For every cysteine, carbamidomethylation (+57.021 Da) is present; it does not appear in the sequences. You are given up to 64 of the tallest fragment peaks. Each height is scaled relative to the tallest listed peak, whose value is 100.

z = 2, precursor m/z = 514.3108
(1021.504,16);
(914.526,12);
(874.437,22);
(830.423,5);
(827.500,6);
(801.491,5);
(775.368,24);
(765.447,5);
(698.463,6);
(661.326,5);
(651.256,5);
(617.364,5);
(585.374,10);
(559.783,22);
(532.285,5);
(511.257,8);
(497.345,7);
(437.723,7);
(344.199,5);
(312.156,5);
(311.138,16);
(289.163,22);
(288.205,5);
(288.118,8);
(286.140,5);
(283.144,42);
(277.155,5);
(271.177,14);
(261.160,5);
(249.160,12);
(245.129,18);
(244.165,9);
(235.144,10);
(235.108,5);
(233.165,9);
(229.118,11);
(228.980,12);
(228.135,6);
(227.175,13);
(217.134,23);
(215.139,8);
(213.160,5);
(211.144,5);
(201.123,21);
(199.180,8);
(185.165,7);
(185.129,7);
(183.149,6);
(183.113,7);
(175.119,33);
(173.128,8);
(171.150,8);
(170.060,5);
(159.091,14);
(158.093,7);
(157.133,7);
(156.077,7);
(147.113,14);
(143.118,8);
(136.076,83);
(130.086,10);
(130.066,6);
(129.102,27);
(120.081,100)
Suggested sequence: ISELSLLPR 90%
Calculated mass: 1026.6073 Da
Precursor error: -0.3 ppm
Matched intensity: 14%
Bond coverage: 5 of 8
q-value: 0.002
Peak labels: 175.119 = y(1), 585.374 = y(5), 698.463 = y(6), 827.500 = y(7), 914.526 = y(8), 201.123 = b(2), 158.093 = y(1)-NH3, 183.113 = b(2)-H2O, 312.156 = b(3)-H2O, 173.128 = a(2)

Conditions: Enzyme: trypsin. Acquired on Orbitrap Exploris 480 with HCD.